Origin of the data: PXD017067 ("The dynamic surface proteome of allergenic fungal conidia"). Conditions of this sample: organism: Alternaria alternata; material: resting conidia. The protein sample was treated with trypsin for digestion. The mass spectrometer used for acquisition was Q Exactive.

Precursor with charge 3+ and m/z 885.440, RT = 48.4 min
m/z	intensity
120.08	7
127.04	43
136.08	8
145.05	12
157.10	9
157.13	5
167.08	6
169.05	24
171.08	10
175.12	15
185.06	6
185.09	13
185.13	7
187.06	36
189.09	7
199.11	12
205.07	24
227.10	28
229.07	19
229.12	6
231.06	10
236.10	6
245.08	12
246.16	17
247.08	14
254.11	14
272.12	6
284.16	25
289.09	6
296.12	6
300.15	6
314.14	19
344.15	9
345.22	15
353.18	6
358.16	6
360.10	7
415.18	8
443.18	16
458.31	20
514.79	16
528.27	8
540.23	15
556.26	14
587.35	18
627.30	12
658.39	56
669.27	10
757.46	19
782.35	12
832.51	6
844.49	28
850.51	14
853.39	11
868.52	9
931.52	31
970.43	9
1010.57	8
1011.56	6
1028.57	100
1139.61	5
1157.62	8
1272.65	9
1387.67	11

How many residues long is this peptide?
The peptide has 25 residues.

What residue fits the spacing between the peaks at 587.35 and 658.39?
With a residue mass of 71.04, alanine (A) matches the gap of 71.04.

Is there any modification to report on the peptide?
No, none to report.

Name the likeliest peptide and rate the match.
STLPEPTDELALDDEPSSVAELVAR - very high, 99%

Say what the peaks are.
175.12: y1 +R | 246.16: y2 +A | 345.22: y3 +V | 458.31: y4 +L | 587.35: y5 +E | 658.39: y6 +A | 757.46: y7 +V | 844.49: y8 +S | 931.52: y9 +S | 1028.57: y10 +P | 514.79: y10++ | 1157.62: y11 +E | 1272.65: y12 +D | 1387.67: y13 +D | 189.09: b2 +ST | 528.27: b5 +LPE | 970.43: b9 | 1139.61: y11-H2O | 171.08: b2-H2O | 284.16: b3-H2O | 157.10: int. PS-CO | 157.13: int. LA-CO | 167.08: int. PS-H2O | 185.09: int. PS | 185.13: int. LA | 199.11: int. PT | 227.10: int. PE | 229.12: int. LD | 231.06: int. DD | 245.08: int. DE | 254.11: int. PSS-H2O | 272.12: int. PSS | 296.12: int. PTD-H2O | 300.15: int. ALD | 314.14: int. PTD | 344.15: int. LDD | 358.16: int. DEL | 360.10: int. DDE | 415.18: int. ALDD | 443.18: int. EPTD | 540.23: int. PEPTD | 556.26: int. PTDEL | 627.30: int. PTDELA | 669.27: int. PEPTDE

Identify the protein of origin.
Fatty acid synthase subunit beta (AA0117_g9907, A0A177DWF7, Alternaria alternata), residues 52 to 76.